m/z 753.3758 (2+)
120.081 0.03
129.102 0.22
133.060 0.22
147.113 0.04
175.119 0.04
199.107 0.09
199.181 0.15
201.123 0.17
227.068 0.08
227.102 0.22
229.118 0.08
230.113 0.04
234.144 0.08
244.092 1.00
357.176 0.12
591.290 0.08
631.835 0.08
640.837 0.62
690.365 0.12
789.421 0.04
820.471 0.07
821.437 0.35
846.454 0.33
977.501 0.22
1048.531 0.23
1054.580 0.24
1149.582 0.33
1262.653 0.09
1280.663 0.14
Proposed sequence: DQLTAMGVVLEDSK 0.50 / DQITAMGVVLEDSK 0.50
Mass alone cannot separate the I and L versions.
Precursor neutral mass: 1504.737 Da
Fragment ions (best match):
ion	m/z
y1-H2O	129.102
y1	147.113
b2-NH3	227.068
y2	234.144
b2	244.092
b3	357.176
y12++	631.835
y6	690.365
y8	846.454
y9	977.501
y10	1048.531
y11	1149.582
y12	1262.653

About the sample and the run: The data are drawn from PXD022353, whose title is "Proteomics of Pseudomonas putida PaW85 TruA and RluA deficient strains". Sampled organism(s): Pseudomonas putida KT2440. For digestion, trypsin was used. MS instrument: LTQ Orbitrap XL.